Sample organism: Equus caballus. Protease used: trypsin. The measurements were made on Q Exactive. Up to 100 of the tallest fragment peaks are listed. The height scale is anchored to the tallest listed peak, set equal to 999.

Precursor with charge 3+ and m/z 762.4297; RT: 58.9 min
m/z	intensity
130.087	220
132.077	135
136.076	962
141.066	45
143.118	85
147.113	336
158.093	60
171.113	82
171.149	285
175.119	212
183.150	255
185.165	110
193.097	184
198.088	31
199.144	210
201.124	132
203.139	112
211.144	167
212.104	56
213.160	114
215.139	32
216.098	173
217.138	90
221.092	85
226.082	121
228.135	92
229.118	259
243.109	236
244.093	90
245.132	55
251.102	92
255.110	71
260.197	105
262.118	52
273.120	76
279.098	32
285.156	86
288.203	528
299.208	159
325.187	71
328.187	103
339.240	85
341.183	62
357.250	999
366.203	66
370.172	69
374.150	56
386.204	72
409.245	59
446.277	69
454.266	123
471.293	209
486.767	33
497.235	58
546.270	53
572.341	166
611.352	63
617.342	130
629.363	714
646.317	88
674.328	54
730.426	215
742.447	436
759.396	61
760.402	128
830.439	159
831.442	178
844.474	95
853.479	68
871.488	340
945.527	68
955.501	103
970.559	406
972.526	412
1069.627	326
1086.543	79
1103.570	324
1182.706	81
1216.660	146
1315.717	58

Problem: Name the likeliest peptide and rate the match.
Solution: KAVFNGLNQMIVVELGTNPLK - 99%

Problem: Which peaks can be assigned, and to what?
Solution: y3 357.250, y6 629.363, y7 742.447, b9 972.526, y9 970.559, y8 871.488, y1 147.113, y10 1069.627, b10 1103.570, internal VV-CO 171.149, internal VE 229.118, internal PL-CO 183.150, internal NQ 243.109, y1-NH3 130.087, b7 730.426, internal VV 199.144, y4 471.293, internal TN 216.098, internal PL 211.144, y5 572.341, b3 299.208, b11 1216.660, internal VE-CO 201.124, b6 617.342, y4-NH3 454.266, internal IV 213.160, internal IV-CO 185.165, y2 260.197, internal VVE 328.187, b9-NH3 955.501, b8 844.474, internal LN 228.135, internal MI-CO 217.138, internal NGL 285.156, y3-H2O 339.240, internal AV-CO 143.118, internal AV 171.113, y11 1182.706, b10-NH3 1086.543, internal GTN 273.120, internal LGTN 386.204, internal GTN-H2O 255.110, internal NPL 325.187, b4 446.277, internal GTNP 370.172, y8-H2O 853.479, y6-H2O 611.352, b12 1315.717, internal NP 212.104, internal NQM 374.150, internal MI 245.132, internal FN 262.118, b9(2+) 486.767, internal TN-H2O 198.088